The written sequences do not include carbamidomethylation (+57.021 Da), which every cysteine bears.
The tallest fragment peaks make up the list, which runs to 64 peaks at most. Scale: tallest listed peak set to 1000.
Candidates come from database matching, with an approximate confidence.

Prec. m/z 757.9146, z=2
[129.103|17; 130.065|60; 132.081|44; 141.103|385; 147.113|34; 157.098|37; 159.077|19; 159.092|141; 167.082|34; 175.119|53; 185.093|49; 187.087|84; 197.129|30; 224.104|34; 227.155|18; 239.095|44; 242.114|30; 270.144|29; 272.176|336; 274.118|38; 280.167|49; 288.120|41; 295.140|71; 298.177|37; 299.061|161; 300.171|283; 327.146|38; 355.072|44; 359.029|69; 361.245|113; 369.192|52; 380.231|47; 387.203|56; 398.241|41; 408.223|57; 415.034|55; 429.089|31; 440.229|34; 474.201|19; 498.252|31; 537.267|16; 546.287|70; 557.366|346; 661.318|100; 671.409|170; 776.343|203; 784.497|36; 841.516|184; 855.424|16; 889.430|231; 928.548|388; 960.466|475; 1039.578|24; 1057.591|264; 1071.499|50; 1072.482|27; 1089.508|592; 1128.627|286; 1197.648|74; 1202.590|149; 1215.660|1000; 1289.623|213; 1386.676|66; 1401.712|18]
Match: IWSAESGINPVTLK (99%)
Calculated mass: 1513.8140 Da
Mass error: +0.4 ppm
Backbone bonds with an ion: 10 of 13
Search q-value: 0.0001
Residues whose order the peaks leave open: I1-W2, P10-V11, T12-L13
Ions assigned: 129.103 y1-H2O, 147.113 y1, 159.077 internal SA, 159.092 immonium W, 197.129 internal PV, 272.176 a2, 274.118 internal WS, 280.167 internal PVT-H2O, 288.120 internal SAE, 298.177 internal PVT, 300.171 b2, 361.245 y3, 369.192 b3-H2O, 387.203 b3, 440.229 b4-H2O, 474.201 internal WSAE, 557.366 y5, 671.409 y6, 784.497 y7, 841.516 y8, 928.548 y9, 1039.578 y10-H2O, 1057.591 y10, 1128.627 y11, 1197.648 y12-H2O, 1215.660 y12

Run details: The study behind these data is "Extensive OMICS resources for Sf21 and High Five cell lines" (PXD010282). The study's record names Spodoptera frugiperda and Trichoplusia ni. Sample details: strain: High Five; material: cells; extract: tryptic peptides, high pH reversed-phase prefractionated; method: MaxQuant Andromeda peak list, HCD FTMS. The digestion used trypsin. Note that fragments of known charge are reported as if singly charged.